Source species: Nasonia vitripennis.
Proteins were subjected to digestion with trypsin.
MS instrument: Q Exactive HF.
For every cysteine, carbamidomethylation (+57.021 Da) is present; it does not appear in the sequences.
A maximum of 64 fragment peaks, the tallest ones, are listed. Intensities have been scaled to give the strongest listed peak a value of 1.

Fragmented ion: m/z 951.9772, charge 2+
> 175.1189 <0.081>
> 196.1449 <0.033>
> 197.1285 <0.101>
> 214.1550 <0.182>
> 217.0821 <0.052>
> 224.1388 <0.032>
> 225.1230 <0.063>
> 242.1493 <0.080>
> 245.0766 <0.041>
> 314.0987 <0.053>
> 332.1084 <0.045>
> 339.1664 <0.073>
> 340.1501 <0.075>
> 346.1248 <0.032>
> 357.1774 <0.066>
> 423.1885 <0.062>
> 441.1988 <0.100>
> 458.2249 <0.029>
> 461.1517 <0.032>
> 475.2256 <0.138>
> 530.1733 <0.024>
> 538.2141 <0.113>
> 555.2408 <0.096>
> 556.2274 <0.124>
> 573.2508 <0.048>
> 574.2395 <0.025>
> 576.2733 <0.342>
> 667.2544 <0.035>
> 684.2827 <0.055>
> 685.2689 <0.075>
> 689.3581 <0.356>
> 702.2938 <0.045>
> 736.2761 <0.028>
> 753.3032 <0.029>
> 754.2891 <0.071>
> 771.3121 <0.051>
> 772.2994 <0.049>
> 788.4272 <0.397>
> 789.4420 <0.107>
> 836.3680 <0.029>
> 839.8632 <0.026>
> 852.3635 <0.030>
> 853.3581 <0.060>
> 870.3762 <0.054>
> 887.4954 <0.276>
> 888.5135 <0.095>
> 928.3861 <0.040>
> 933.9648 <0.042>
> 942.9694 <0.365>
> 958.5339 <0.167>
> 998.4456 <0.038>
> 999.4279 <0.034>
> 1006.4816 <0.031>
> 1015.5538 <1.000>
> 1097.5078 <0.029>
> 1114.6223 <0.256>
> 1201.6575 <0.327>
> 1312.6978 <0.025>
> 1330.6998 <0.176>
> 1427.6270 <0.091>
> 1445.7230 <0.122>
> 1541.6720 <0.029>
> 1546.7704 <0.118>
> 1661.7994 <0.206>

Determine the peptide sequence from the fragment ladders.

Taking the precursor at m/z 951.9772 with its charge of 2+, we get a neutral mass of 1901.940 Da.

y ladder (C-terminus first), start = water + proton (19.018):
y1 175.1189: +156.1011 = R
y? 475.2256: +300.1067 = possibly H + Y, or N + W (order not shown)
y? 576.2733: +101.0477 = T
y? 689.3581: +113.0848 = L/I
y? 788.4272: +99.0691 = V
y? 887.4954: +99.0682 = V
y? 958.5339: +71.0385 = A
y? 1015.5538: +57.0199 = G
y? 1114.6223: +99.0685 = V
y? 1201.6575: +87.0352 = S
y? 1330.6998: +129.0423 = E
y? 1445.7230: +115.0232 = D
y? 1546.7704: +101.0474 = T
y? 1661.7994: +115.0290 = D
How far from the last y ion to MH+? 241.15 = possibly L/I + Q (order not shown)

b ladder, read from the N-terminal end, beginning with a proton (1.007):
b2 242.1493: +241.1420 = possibly L/I + Q (order not shown)
b3 357.1774: +115.0281 = D
b4 458.2249: +101.0475 = T
b5 573.2508: +115.0259 = D
b6 702.2938: +129.0430 = E

Reading, N- to C-terminus: <241.1420>DTDESVGAVVLT<300.1067>R (unresolved stretches are given as masses). Read L as L or I.

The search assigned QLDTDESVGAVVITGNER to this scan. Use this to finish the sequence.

QL accounts for the 241.1420 gap (calc. 241.143).
GNE accounts for the 300.1067 gap (calc. 300.107).
Whole peptide: calculated 1901.933 Da, measured 1901.940.

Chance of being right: 0.99
Peaks accounted for: {"175.12": "y1", "214.16": "a2", "217.08": "int DT", "224.14": "b2-H2O", "225.12": "b2-NH3", "242.15": "b2", "245.08": "int DE", "314.10": "int DTD-H2O", "332.11": "int DTD", "339.17": "b3-H2O", "340.15": "b3-NH3", "346.12": "int TDE", "357.18": "b3", "441.20": "b4-NH3", "458.22": "b4", "461.15": "int DTDE", "475.23": "y4", "555.24": "b5-H2O", "556.23": "b5-NH3", "573.25": "b5", "576.27": "y5", "684.28": "b6-H2O", "685.27": "b6-NH3", "689.36": "y6", "702.29": "b6", "771.31": "b7-H2O", "772.30": "b7-NH3", "788.43": "y7", "870.38": "b8-H2O", "887.50": "y8", "928.39": "b9-NH3", "942.97": "p-H2O++", "958.53": "y9", "998.45": "b10-H2O", "999.43": "b10-NH3", "1015.55": "y10", "1097.51": "b11-H2O", "1114.62": "y11", "1201.66": "y12", "1312.70": "y13-H2O", "1330.70": "y13", "1445.72": "y14", "1546.77": "y15", "1661.80": "y16"}